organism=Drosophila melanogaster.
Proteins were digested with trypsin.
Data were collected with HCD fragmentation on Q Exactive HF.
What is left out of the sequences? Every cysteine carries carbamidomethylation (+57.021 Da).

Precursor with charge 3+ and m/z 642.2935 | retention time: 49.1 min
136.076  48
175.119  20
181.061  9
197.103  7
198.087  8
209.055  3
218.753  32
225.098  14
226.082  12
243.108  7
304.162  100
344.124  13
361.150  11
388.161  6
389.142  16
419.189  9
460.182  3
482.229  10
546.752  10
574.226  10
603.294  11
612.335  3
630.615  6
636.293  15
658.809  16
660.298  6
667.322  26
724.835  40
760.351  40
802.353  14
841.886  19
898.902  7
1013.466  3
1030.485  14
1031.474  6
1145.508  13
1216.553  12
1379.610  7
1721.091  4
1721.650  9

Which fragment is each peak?
175.12 [y1], 304.16 [y2], 419.19 [y3], 482.23 [y8^2], 546.75 [y9^2], 603.29 [y10^2], 667.32 [y11^2], 724.84 [y12^2], 760.35 [y13^2], 841.89 [y14^2], 898.90 [y15^2], 243.11 [b2], 658.81 [y11-17^2], 225.10 [b2-18], 226.08 [b2-17], 388.16 [b3-18], 389.14 [b3-17], 460.18 [b4-17], 574.23 [b5-18], 802.35 [b14-18^2], 636.29 [p-18^3], 136.08 [immonium Y]

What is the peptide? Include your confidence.
QNYADQLESVSRDDER
How sure: 99%

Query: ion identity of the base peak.
Ion y2 is the peak at m/z 304.162: the last 2 residues (ER), charge 1+.

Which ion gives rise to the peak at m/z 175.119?
At m/z 175.119: y1, corresponding to the last residue (R), charge 1+.

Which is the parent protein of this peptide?
Fat-body protein 1 (Fbp1, Q04691), residues 482 to 497.